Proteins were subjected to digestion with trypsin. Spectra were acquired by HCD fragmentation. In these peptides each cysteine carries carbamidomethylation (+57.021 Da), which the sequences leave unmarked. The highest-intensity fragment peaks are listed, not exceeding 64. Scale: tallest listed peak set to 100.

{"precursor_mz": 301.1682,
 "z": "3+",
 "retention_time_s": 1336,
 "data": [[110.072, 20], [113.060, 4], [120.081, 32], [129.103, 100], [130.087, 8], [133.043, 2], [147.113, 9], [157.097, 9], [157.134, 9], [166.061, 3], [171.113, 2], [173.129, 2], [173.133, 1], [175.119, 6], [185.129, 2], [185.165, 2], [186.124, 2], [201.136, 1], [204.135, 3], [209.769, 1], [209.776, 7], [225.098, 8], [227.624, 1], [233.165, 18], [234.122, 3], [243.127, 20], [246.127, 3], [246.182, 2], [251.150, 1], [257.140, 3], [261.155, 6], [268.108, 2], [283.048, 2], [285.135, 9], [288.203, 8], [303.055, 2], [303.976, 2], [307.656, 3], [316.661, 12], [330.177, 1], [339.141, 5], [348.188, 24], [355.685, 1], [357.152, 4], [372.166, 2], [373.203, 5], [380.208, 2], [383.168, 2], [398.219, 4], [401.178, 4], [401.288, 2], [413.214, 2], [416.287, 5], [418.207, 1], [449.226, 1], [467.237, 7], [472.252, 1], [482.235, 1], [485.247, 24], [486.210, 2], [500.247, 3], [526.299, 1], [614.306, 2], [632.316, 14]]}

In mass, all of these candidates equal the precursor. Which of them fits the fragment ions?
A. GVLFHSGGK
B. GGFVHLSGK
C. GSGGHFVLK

Answer A: GVLFHSGGK. Counting the matched b and y ions gives 10 for A, 2 for B and 1 for C.

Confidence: very high, 99%
Peak identities:
110.072 → imm. H
120.081 → imm. F
129.103 → a2
130.087 → y1-NH3
147.113 → y1
157.097 → b2
186.124 → y2-H2O
204.135 → y2
225.098 → int HS
234.122 → y5-H2O 2+
243.127 → y5 2+
257.140 → int FH-CO
261.155 → y3
285.135 → int FH
307.656 → y6-H2O 2+
316.661 → y6 2+
330.177 → y4-H2O
339.141 → int HSGG
348.188 → y4
372.166 → int FHS
373.203 → y7 2+
398.219 → int LFH
467.237 → y5-H2O
485.247 → y5
614.306 → y6-H2O
632.316 → y6